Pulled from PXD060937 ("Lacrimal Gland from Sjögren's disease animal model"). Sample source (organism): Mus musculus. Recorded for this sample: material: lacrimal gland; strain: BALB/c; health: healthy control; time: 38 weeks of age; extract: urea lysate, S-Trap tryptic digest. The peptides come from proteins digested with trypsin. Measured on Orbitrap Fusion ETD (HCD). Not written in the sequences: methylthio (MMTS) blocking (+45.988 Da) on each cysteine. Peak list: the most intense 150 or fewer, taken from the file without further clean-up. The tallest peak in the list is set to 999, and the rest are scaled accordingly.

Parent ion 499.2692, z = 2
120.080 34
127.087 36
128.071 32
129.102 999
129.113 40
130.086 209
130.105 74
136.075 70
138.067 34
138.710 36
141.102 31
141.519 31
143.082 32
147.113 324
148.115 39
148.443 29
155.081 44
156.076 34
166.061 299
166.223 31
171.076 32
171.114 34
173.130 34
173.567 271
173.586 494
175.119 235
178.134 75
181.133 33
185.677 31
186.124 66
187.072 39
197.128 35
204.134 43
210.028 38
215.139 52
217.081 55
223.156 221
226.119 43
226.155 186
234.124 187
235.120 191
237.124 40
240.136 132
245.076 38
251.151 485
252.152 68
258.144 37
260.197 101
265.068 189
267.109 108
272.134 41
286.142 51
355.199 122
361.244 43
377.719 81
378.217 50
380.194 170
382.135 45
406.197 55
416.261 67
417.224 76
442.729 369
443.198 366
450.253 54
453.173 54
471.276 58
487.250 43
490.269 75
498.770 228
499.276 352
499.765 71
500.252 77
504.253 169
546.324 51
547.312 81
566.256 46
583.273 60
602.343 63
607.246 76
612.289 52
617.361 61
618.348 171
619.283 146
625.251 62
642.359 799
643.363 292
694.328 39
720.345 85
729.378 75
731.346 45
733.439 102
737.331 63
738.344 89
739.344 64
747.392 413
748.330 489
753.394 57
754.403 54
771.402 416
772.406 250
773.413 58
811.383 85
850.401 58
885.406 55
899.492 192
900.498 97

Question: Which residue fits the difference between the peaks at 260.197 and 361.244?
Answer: Gap: 101.047 | Match: threonine (T) | Residue mass: 101.048

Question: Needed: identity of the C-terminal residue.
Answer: Lysine [K].

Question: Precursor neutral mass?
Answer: In daltons, 996.524, from (m/z − 1.00728) × 2.

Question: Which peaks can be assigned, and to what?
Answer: y_1-18 129.10; y_1-17 130.09; y_1-18 iso1 130.11; y_1 147.11; y_1 iso1 148.12; a_2 223.16; b_4(2+) 226.12; b_2 251.15; b_2 iso1 252.15; y_2 260.20; y_3 361.24; b_3 380.19; y_8(2+) 442.73; int. HEAD 453.17; parent-18(2+) 490.27; y_5 547.31; b_5 566.26; y_6 618.35; b_6-18 619.28; y_7-18 729.38; b_7 738.34; b_7 iso1 739.34; y_7 747.39

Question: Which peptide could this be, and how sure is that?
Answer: LHEADATLK
How sure: firm
Competing matches: -

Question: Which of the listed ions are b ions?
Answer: b2, b3, b4, b5 and b7.

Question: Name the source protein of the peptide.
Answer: Golgin subfamily A member 5 (Golga5, Q9QYE6), residues 352 to 360.